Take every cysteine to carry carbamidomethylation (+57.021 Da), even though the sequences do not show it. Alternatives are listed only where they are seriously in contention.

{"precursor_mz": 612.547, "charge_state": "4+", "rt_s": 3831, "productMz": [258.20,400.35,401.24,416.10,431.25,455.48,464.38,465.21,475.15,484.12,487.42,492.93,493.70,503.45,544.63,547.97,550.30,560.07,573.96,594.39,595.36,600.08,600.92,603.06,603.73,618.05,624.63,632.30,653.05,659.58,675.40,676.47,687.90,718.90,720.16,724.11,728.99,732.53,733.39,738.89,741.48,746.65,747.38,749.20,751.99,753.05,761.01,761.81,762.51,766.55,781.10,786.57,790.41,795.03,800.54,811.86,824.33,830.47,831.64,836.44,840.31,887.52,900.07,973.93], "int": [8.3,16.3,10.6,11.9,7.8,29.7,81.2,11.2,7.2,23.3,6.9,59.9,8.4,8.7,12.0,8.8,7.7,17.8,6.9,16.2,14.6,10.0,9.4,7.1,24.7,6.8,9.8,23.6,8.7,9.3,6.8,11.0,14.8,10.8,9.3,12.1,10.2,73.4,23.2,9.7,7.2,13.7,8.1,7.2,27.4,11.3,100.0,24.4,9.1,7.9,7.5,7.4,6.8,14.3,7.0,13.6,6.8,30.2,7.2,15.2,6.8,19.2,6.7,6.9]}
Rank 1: not identified

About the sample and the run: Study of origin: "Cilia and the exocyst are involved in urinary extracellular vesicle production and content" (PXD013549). Sample organism: Canis lupus familiaris. Sample details: strain: MDCK; material: extracellular vesicles from conditioned medium; medium: MEM with 5% exosome-depleted FBS; extract: ultracentrifugation pellet, tryptic digest. Proteolytic enzyme: trypsin. MS/MS acquired on LTQ Orbitrap Elite. Fragment m/z values are accurate only to about 0.5.